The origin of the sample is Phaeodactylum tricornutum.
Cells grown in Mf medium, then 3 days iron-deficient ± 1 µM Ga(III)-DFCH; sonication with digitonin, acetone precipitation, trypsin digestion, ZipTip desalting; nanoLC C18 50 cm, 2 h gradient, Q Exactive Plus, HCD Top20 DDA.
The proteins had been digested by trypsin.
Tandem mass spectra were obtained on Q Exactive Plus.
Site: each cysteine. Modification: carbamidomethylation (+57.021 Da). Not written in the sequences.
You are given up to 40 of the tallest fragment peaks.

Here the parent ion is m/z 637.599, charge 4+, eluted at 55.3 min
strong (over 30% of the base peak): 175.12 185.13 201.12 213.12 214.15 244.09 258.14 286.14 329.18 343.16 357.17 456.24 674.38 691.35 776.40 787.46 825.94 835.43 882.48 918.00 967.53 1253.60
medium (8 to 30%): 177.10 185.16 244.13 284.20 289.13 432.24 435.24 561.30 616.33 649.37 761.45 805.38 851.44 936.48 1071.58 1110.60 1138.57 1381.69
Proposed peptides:
1. SAVAGDIVALVGLKDTTTGETLCKK (firm, 99%)
Modified residues: only the fixed ones | Share of listed intensity explained: 68% | Species: Phaeodactylum tricornutum | Observed mass: 2546.367 Da | Order taken from the database: S1-V3, G5-I7, G12-L13, G19-E20, T21-L22, C23-K25
Annotation:
int. AL	185.13
int. AGD	244.09
int. KD	244.13
b3	258.14
int. IVA	284.20
int. GDI	286.14
int. CK	289.13
b4	329.18
int. VAGD	343.16
int. AGDI	357.17
y3	435.24
y5	649.37
y12²⁺	691.35
y14²⁺	776.40
y15²⁺	825.94
y7	835.43
y16²⁺	882.48
y17²⁺	918.00
y8	936.48
y18²⁺	967.53
y10	1138.57
y11	1253.60
y12	1381.69